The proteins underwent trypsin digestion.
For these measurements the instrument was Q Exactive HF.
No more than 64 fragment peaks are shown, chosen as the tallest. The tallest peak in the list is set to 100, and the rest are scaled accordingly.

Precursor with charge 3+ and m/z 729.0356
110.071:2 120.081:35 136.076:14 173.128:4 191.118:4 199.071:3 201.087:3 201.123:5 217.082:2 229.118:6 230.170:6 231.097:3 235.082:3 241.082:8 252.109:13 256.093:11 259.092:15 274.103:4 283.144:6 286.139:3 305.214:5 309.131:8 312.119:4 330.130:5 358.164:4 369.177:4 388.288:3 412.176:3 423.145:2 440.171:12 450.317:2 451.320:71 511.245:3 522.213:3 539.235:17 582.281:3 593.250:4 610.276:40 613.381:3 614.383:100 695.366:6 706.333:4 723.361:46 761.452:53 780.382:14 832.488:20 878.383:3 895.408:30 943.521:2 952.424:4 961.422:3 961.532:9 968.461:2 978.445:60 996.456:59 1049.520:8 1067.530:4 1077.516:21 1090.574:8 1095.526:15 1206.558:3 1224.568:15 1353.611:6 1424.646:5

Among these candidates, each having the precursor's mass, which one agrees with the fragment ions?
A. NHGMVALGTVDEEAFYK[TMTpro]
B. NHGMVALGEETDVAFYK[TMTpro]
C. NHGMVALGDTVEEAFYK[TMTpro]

The answer is NHGMVALGDTVEEAFYK[TMTpro], option C.

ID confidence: firm
Peak identities: 451.320 is y1, 614.383 is y2, 761.452 is y3, 832.488 is y4, 961.532 is y5, 1090.574 is y6, 252.109 is b2, 309.131 is b3, 440.171 is b4, 539.235 is b5, 610.276 is b6, 723.361 is b7, 780.382 is b8, 895.408 is b9, 996.456 is b10, 1095.526 is b11, 1224.568 is b12, 1353.611 is b13, 1424.646 is b14, 943.521 is y5-H2O, 235.082 is b2-NH3, 423.145 is b4-NH3, 522.213 is b5-NH3, 593.250 is b6-NH3, 706.333 is b7-NH3, 878.383 is b9-NH3, 978.445 is b10-H2O, 1077.516 is b11-H2O, 1206.558 is b12-H2O, 412.176 is a4, 511.245 is a5, 582.281 is a6, 695.366 is a7, 968.461 is a10, 1067.530 is a11, 173.128 is int. TV-CO, 199.071 is int. DT-H2O, 201.087 is int. EA, 201.123 is int. TV, 217.082 is int. DT, 229.118 is int. VE, 231.097 is int. EE-CO, 241.082 is int. EE-H2O, 256.093 is int. GDT-H2O, 259.092 is int. EE, 274.103 is int. GDT, 286.139 is int. LGD, 312.119 is int. EEA-H2O, 330.130 is int. EEA, 358.164 is int. VEE, 110.071 is Imm-H, 120.081 is Imm-F, 136.076 is Imm-Y, 305.214 is whole tag